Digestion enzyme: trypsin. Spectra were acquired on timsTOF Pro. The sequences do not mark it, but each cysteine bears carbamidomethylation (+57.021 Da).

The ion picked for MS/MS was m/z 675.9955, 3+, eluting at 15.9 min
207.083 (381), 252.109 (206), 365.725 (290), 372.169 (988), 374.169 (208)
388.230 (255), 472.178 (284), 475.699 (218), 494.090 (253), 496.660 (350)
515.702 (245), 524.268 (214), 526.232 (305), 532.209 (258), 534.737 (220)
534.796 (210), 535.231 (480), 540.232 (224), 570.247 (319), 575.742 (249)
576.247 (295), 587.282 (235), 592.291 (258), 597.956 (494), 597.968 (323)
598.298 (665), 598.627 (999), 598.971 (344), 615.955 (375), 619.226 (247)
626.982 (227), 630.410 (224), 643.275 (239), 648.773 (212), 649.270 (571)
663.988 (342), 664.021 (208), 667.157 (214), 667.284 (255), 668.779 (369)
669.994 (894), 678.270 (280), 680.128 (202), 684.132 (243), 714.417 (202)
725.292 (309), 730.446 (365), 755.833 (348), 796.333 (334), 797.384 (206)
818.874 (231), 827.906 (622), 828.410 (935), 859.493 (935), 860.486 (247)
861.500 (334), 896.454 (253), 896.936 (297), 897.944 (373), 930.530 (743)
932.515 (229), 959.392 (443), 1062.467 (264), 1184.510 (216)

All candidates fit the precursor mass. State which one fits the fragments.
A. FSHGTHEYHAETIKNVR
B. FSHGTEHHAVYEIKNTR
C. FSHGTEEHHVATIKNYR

Final answer: A, FSHGTHEYHAETIKNVR. b and y ions matched: 13 for A, 4 for B and 3 for C.

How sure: 0.99
Matched peaks: 365.725 y6^2+ | 372.169 b3 | 388.230 y3 | 648.773 b11^2+ | 649.270 b6-H2O | 667.284 b6 | 669.994 precursor-H2O^3+ | 730.446 y6 | 755.833 b13^2+ | 796.333 b7 | 827.906 y14^2+ | 828.410 y14^2+ M+1 | 859.493 y7 | 896.454 y15^2+ | 930.530 y8 | 959.392 b8